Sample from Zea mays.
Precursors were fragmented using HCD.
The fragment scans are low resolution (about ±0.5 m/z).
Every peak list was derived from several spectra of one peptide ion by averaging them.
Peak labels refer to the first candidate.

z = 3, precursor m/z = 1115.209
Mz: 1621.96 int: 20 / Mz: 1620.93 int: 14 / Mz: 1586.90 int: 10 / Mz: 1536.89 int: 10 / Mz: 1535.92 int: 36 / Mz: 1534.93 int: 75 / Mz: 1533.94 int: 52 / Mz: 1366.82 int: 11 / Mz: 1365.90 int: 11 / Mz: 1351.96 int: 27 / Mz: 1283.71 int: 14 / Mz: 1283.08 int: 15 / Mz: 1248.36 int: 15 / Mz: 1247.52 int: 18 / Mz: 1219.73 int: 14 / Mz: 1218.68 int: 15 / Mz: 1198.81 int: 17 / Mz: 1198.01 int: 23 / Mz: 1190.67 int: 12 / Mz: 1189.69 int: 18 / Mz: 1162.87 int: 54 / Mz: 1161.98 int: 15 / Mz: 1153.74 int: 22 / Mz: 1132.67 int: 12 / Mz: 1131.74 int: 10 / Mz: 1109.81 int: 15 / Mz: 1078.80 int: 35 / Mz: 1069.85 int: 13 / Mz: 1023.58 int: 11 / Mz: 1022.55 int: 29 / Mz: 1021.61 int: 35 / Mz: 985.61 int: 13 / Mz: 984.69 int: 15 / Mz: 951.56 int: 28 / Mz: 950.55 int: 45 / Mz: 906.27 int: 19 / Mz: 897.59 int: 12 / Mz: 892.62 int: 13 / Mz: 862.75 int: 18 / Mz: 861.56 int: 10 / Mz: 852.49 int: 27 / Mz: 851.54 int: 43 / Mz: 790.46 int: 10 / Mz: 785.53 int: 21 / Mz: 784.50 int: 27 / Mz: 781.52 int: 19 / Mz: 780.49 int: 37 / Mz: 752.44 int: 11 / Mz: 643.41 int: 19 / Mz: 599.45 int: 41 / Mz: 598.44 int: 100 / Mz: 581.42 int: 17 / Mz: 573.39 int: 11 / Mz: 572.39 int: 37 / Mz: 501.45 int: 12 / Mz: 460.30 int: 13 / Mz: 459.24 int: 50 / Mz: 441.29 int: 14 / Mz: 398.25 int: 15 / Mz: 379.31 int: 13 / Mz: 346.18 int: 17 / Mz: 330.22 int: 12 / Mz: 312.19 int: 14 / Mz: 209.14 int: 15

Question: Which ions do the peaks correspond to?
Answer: b3-H2O (312.19); b3 (330.22); b4-H2O (441.29); b4 (459.24); b4 13C (460.30); y4 (501.45); b5 (572.39); b5 13C (573.39); y5-NH3 (581.42); y5 (598.44); y5 13C (599.45); b6 (643.41); a7 (752.44); b7 (780.49); b7 13C (781.52); y6 (784.50); b8 (851.54); b8 13C (852.49); b18^2 (862.75); y7 (897.59); b19^2 (906.27); b9 (950.55); b9 13C (951.56); y8 (984.69); b10 (1021.61); y9 (1131.74); b12 (1189.69); b12 13C (1190.67); y23^2 (1198.01); y10 (1218.68); y10 13C (1219.73); y24^2 (1247.52); y25^2 (1283.08); y11 (1365.90); y11 13C (1366.82); y13 (1533.94); b17 (1586.90); y14 (1620.93)

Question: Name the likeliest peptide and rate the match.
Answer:
  (ac)-ATDELAHAVAPAPAGGDHSPAFSFSIWPPTQR - firm, 99%

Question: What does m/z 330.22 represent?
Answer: The peak at m/z 330.22 is b3: the first 3 residues (ATD), charge 1+.

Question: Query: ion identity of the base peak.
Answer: At m/z 598.44: y5, corresponding to the last 5 residues (PPTQR), charge 1+.

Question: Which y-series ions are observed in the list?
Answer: y4, y5, y6, y7, y8, y9, y10, y11, y13, y14, y23, y24 and y25.

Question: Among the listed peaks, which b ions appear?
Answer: b3, b4, b5, b6, b7, b8, b9, b10, b12, b17, b18 and b19.